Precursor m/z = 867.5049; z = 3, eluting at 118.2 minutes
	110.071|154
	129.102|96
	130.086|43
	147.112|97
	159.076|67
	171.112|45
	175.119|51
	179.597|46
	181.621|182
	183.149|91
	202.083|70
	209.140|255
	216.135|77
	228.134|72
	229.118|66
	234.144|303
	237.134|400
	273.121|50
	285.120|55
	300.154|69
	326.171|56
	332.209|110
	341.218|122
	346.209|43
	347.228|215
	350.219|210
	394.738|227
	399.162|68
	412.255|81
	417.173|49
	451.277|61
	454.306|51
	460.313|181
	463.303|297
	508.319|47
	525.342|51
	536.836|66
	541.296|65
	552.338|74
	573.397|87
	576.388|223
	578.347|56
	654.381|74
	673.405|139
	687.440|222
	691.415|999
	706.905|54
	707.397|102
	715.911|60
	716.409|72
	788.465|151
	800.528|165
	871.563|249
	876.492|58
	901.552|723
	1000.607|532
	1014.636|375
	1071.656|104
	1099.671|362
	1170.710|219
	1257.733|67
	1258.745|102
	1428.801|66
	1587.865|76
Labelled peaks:
y1: 147.112
y2: 234.144
y3: 347.228
y4: 460.313
y5: 573.397
y6: 687.440
y7: 800.528
y8: 871.563
y9: 1000.607
y10: 1099.671
y11: 1170.710
y12: 1257.733
y14: 1428.801
b2: 237.134
b3: 350.219
b4: 463.303
b5: 576.388
b6: 691.415
b6^2: 346.209
b7: 788.465
b7^2: 394.738
b8: 901.552
b8^2: 451.277
b9: 1014.636
b10: 1071.656
b14^2: 715.911
y1-H2O: 129.102
y1-NH3: 130.086
y2-H2O: 216.135
b3-H2O: 332.209
b6-H2O: 673.405
b14-H2O^2: 706.905
b14-NH3^2: 707.397
a2: 209.140
int. GT: 159.076
int. LG: 171.112
int. NS: 202.083
int. IN: 228.134
int. LD: 229.118
int. TGN: 273.121
int. AVE: 300.154
int. LDP: 326.171
int. INL: 341.218
int. AINL: 412.255
int. INLL: 454.306
immonium H: 110.071
b14^2 M+1: 716.409
y12 M+1: 1258.745
Best candidate: HVLLLDPILGTGNSAVEAINLLISK - 99%
Modifications: none
Molecular formula: C118H202N30O35
Theoretical neutral mass: 2599.4949 Da
Measured neutral mass: 2599.493 Da

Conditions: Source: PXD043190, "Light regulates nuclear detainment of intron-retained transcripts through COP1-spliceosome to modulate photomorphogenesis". Taxon: Arabidopsis thaliana. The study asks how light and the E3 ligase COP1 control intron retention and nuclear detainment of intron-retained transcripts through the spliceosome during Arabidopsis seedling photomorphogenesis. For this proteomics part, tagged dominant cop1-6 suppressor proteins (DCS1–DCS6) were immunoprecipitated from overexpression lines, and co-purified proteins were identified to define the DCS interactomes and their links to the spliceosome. Recorded for this sample: genotype: DCS3 overexpression (HA tag); treatment: immunoprecipitation bait DCS3 (HA tag). Proteins were cut into peptides with trypsin. Fragmentation was carried out by HCD, with Orbitrap Fusion as the instrument.